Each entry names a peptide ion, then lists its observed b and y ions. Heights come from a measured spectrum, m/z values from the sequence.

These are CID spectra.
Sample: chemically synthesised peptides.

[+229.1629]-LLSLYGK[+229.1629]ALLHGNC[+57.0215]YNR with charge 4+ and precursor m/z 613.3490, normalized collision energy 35
289.162	4	y2+
343.254	5	b1+
392.164	1	y6++
452.225	12	y3+
456.338	5	b2+
460.693	35	y7++
517.235	6	y8++
525.619	6	y11+++
543.370	11	b3+
544.626	5	y12+++
556.692	35	b11+++
573.777	4	y9++
575.699	25	b12+++
598.981	16	y13+++
617.402	15	b7++
636.675	5	y14+++
652.921	73	b8++
656.454	17	b4+
665.686	3	y15+++
667.057	9	b14+++
703.381	7	y16+++
709.463	100	b9++
721.411	4	b15+++
726.299	17	y5+
759.426	16	b16+++
766.005	94	b10++
783.320	74	y6+
787.925	3	y11++
816.436	11	y12++
819.518	4	b5+
834.534	7	b11++
863.045	2	b12++
876.539	2	b6+
897.967	2	y13++
920.379	25	y7+
998.025	2	y15++
1033.463	7	y8+

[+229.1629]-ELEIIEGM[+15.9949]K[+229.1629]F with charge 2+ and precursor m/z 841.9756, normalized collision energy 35
359.213	22	b1+
472.297	11	b2+
523.344	44	y2+
601.339	56	b3+
714.424	56	b4+
727.401	89	y4+
759.436	100	b9++
827.508	33	b5+
856.444	22	y5+
956.550	56	b6+
969.528	22	y6+
1013.572	11	b7+
1082.612	22	y7+
1211.654	11	y8+
1324.738	11	y9+

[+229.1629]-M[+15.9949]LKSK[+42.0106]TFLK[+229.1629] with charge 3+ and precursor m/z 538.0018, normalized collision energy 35
309.696	8	b3++
318.718	2	y3++
353.212	2	b4++
369.242	2	y4++
376.276	73	y1+
377.206	13	b1+
438.265	86	b5++
454.294	6	y5++
488.789	47	b6++
489.360	100	y2+
490.290	22	b2+
497.810	9	y6++
562.323	30	b7++
618.385	40	b3+
636.428	76	y3+
705.417	4	b4+
737.476	97	y4+
875.522	5	b5+
907.581	2	y5+
976.570	2	b6+
994.613	3	y6+

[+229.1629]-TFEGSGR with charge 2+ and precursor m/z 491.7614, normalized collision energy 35
175.119	13	y1+
188.601	2	y4++
232.140	3	y2+
319.172	2	y3+
331.218	15	b1+
376.194	100	y4+
478.286	21	b2+
505.237	7	y5+
607.329	76	b3+
652.305	24	y6+
664.350	16	b4+
751.382	26	b5+
808.404	30	b6+